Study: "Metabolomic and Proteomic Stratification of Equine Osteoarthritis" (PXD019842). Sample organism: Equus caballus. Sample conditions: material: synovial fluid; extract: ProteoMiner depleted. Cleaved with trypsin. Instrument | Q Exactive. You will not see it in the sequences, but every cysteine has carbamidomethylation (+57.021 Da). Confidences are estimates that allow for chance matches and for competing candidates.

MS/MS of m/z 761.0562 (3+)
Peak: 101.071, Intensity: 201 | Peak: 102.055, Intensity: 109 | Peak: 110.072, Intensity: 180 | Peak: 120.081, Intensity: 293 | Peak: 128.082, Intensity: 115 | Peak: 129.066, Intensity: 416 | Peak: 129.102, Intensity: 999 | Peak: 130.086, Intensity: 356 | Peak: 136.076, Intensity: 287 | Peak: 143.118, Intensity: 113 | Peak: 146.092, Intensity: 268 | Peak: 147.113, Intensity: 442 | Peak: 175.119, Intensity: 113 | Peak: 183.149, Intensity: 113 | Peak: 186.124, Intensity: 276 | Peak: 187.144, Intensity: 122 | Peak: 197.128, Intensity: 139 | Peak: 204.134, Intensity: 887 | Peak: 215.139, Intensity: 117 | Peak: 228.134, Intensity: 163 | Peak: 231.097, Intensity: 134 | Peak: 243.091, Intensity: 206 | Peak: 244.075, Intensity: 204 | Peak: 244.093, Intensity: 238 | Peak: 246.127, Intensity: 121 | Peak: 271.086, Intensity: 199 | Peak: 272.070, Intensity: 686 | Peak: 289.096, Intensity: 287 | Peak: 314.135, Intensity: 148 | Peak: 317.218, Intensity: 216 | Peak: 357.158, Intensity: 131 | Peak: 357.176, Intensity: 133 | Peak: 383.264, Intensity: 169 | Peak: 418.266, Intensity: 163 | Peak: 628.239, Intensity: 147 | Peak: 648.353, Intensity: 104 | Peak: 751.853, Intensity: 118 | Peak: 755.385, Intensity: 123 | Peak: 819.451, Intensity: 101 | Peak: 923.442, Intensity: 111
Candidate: QCINEISAGDRYIITETLGK
Confidence: strong
Competing matches: none
Precursor error: +2.1 ppm; Share of listed intensity explained: 76%; Backbone bonds with an ion: 6 of 19; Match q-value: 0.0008; Protein: Secretoglobin family 1A member 1 (LOC102150542, A0A3Q2HLK8); Position in protein: 64-83; Measured neutral mass: 2280.147 Da
Identified fragments:
m/z 147.113: y1
m/z 204.134: y2
m/z 317.218: y3
m/z 418.266: y4
m/z 648.353: y6
m/z 289.096: b2
m/z 129.102: y1-18
m/z 130.086: y1-17
m/z 186.124: y2-18
m/z 271.086: b2-18
m/z 272.070: b2-17
m/z 628.239: b5-17
m/z 751.853: b13-18^2
m/z 923.442: b16-18^2
m/z 101.071: a1
m/z 755.385: p-17^3
m/z 129.066: int AG
m/z 187.144: int IT-28
m/z 197.128: int IT-18
m/z 215.139: int IT
m/z 228.134: int IN
m/z 231.097: int TE
m/z 244.093: int NE
m/z 357.176: int INE
m/z 102.055: E immonium
m/z 136.076: Y immonium